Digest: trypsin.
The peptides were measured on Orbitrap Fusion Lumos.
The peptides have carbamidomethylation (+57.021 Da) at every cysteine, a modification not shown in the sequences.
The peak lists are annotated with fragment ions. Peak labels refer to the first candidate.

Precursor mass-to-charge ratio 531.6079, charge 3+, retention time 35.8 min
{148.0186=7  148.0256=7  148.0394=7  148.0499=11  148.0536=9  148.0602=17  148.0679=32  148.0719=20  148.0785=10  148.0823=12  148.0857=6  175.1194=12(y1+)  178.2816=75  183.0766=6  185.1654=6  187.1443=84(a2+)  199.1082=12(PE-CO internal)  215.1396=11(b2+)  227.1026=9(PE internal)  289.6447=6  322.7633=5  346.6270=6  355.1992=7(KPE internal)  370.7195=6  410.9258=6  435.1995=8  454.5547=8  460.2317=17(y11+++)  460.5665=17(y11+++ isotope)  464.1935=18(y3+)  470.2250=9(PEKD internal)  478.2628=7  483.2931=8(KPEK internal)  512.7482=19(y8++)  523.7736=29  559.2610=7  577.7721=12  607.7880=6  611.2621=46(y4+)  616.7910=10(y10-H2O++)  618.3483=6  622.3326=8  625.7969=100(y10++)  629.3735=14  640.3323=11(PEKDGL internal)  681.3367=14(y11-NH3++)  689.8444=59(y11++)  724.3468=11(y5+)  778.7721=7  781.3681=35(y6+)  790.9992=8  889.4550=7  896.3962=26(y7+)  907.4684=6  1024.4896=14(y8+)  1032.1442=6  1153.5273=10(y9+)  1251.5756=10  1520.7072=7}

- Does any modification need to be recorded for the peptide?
  None.

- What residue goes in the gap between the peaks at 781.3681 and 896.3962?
  The interval measures 115.0281 and matches aspartate (D), residue mass 115.0269.

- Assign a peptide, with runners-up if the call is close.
  TLKPEKDGLFCER
Reliability: 0.99